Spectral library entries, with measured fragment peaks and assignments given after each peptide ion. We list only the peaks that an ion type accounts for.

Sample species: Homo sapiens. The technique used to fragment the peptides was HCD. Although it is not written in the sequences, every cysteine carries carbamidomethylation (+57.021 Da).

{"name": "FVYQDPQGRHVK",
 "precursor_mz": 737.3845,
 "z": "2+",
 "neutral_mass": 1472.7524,
 "productMz": [821.474, 219.149, 136.076, 407.156, 614.316, 247.144, 120.081, 1228.612, 936.506, 1227.616, 1064.552, 292.129, 653.292, 664.337, 411.243, 804.447, 596.362, 129.103, 728.875, 1091.524, 147.113, 383.238, 663.843, 110.071, 246.181, 532.783, 728.378, 1047.551, 410.206, 244.091, 439.244, 1046.547, 524.772, 524.272, 538.263],
 "y": [1000, 386, 282, 276, 273, 270, 211, 190, 187, 183, 161, 141, 136, 128, 122, 109, 91, 81, 77, 77, 68, 65, 40, 37, 35, 34, 34, 30, 30, 30, 30, 25, 22, 22, 20],
 "label": ["y7", "a2", "imm Y", "YQD internal", "y10++", "b2", "imm F", "y10 M+1", "y8", "y10", "y9", "YQ internal", "b5", "b11++", "y7++", "y7-NH3", "y5", "y1-H2O", "precursor-NH3++", "b9", "y1", "y3", "y11++", "imm H", "y2", "y9++", "precursor-H2O++", "y9-H2O M+1", "b3", "QD internal", "PQGR internal", "y9-H2O", "y9-NH3++ M+1", "y9-NH3++", "b4"]}
ID confidence: 99%

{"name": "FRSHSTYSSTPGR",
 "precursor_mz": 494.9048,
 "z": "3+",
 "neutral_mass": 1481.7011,
 "productMz": [604.306, 136.076, 329.193, 517.274, 120.081, 175.119, 312.165, 767.368, 430.241, 868.416, 110.072, 232.140, 158.092, 207.113, 165.101, 586.295, 413.219],
 "y": [1000, 925, 842, 689, 589, 582, 315, 311, 292, 193, 190, 129, 125, 119, 116, 103, 94],
 "label": ["y6", "imm Y", "y3", "y5", "imm F", "y1", "y3-NH3", "y7", "y4", "y8", "imm H", "y2", "y1-NH3", "y4-NH3++", "y3++", "y6-H2O", "y4-NH3"]}
ID confidence: 90%